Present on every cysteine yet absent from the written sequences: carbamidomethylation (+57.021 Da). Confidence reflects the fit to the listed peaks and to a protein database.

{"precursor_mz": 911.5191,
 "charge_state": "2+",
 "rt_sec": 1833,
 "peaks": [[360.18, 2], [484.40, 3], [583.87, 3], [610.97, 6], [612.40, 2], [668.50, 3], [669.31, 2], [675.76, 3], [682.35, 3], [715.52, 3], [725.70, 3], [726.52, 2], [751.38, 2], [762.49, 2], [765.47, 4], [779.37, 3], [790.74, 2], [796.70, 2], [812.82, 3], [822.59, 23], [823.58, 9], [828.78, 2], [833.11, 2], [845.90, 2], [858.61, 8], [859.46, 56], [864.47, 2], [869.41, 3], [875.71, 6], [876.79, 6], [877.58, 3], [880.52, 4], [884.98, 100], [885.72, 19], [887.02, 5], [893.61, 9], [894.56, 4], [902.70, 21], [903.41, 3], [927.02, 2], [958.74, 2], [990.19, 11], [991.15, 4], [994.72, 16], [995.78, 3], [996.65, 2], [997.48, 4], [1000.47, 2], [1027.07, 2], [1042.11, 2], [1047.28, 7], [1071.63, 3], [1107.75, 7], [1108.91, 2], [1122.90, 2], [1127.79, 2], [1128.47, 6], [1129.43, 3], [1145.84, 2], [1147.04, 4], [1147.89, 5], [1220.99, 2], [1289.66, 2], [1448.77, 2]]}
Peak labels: 484.40 is y4; 612.40 is y5; 725.70 is y6; 822.59 is y7; 893.61 is y8; 994.72 is y9; 1107.75 is y10; 1220.99 is y11; 610.97 is y11++; 668.50 is y12++; 715.52 is b6; 1000.47 is b9; 902.70 is precursor-H2O++; 823.58 is y7 M+1; 894.56 is y8 M+1; 995.78 is y9 M+1; 1108.91 is y10 M+1
Hits:
#1 EIEDDLITAPIKPVIR: near certain
Chemical formula: C82H140N20O26
Theoretical neutral mass: 1821.0248 Da
Mass error: -0.6 ppm
Backbone bonds with an ion: 9 of 15
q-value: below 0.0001
Stretches of unproven order: E1-D4, P13-R16

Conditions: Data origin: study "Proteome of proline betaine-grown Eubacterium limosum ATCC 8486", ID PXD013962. Sample: Eubacterium limosum. The sample: strain: ATCC 8486; material: cells; medium: defined medium with 50 mM proline betaine; treatment: growth substrate proline betaine. Protein cleavage by trypsin. MS instrument: Orbitrap Fusion. Fragment tolerance: 0.5 m/z.